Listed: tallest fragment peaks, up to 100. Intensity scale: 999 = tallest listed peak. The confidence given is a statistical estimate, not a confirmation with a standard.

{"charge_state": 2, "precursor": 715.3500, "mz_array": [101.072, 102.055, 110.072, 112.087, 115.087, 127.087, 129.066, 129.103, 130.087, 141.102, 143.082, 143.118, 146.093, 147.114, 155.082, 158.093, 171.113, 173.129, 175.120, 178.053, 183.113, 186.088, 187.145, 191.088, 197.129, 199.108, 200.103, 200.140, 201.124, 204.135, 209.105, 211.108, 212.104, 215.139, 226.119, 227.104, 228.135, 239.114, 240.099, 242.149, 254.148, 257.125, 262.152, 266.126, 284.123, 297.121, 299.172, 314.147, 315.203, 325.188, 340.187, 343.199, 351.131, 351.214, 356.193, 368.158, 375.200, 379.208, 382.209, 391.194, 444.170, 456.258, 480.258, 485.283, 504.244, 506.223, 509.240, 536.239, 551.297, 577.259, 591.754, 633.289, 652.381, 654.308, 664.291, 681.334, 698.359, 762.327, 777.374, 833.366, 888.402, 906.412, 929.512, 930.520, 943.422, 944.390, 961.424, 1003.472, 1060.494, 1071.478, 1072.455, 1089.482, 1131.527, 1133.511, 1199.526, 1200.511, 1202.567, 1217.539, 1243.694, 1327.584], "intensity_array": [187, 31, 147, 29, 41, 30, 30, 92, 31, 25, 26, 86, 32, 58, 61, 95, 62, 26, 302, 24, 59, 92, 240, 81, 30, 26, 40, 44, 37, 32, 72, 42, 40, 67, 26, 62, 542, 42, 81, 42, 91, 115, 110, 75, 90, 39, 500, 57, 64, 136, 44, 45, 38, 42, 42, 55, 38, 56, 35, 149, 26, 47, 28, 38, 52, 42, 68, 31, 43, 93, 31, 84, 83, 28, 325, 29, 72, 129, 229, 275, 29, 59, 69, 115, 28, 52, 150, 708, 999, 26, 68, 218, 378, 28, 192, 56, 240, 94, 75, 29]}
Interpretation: INAAGPELSADESR - confident
PTMs: none; Monoisotopic mass: 1428.6845 Da; Share of listed intensity explained: 58%; Protein: Tagatose-6-phosphate kinase (lacC2, A0ABY3Z515); Position in protein: 103-116; Organism: Streptomyces rimosus; Precursor neutral mass: 1428.685 Da
Identified fragments: 1060.494 (y10+), 1003.472 (y9+), 228.135 (b2+), 299.172 (b3+), 1131.527 (y11+), 664.291 (y6+), 175.120 (y1+), 1202.567 (y12+), 777.374 (y7+), 101.072 (int. AG-CO), 391.194 (y3+), 257.125 (int. NAA), 262.152 (y2+), 158.093 (y1-NH3+), 577.259 (y5+), 186.088 (int. NA), 284.123 (int. GPE), 227.104 (int. PE), 155.082 (int. GP), 183.113 (int. LS-H2O), 906.412 (y8+), 314.147 (int. NAAG), 340.187 (int. PEL), 200.140 (a2+), 506.223 (y4+), 211.108 (b2-NH3+), 115.087 (int. AA-CO), 200.103 (int. AAG), 201.124 (int. LS), 102.055 (imm E), 127.087 (int. GP-CO), 129.066 (int. AG), 112.087 (imm R-NH3), 888.402 (y8-H2O+), 173.129 (int. LS-CO), 143.082 (int. AA), 199.108 (int. PE-CO), 226.119 (int. AGP)

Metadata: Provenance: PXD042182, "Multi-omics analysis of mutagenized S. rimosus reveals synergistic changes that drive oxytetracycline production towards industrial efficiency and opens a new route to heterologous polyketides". Source organism: Streptomyces rimosus subsp. rimosus. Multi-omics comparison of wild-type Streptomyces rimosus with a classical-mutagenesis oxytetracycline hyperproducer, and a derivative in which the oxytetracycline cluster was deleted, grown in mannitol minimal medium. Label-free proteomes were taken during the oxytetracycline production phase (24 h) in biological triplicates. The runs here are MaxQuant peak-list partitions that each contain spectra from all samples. Experimental condition: material: cells. The peptides result from digestion with trypsin. Spectrometer: Q Exactive HF. Fragments with a clear isotope pattern were recalculated as singly charged ions.